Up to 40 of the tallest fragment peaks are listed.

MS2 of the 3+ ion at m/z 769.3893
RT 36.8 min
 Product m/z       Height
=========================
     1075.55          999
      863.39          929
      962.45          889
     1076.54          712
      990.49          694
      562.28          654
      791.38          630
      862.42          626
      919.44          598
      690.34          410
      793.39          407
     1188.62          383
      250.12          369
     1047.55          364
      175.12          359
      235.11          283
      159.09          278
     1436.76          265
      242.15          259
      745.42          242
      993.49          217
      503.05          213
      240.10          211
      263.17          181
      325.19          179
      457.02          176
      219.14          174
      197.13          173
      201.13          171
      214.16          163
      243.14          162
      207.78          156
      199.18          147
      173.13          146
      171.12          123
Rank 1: NYAGRWDVLIQQATQC(+57.02)LNR
Conf.: 99%
Not ruled out: none close
Formula: C99H156N32O30S; Theoretical neutral mass: 2305.1386 Da; Matched intensity: 61%; Bond coverage: 10 of 18; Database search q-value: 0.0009; Observed mass: 2305.146 Da
Annotation: 175.12 y1, 690.34 y5, 791.38 y6, 862.42 y7, 990.49 y8, 562.28 b5, 863.39 b7, 962.45 b8, 1075.55 b9, 1188.62 b10, 250.12 a2, 214.16 internal IQ-CO, 235.11 internal YA, 242.15 internal IQ, 159.09 imm W

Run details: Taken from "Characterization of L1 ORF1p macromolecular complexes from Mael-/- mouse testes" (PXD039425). The material is from Mus musculus. Anti-ORF1p antibody on Dynabeads M-270 Epoxy, testis extracts; beads dissolved in SDS/DTT, in-solution trypsin digestion, desalting; nanoLC (UltiMate 3000, PicoFrit C18, 3-36% acetonitrile) on Q Exactive; Proteome Discoverer SEQUEST, PSM counts. The protein sample was treated with trypsin for digestion. MS instrument: Q Exactive | fragmentation: HCD.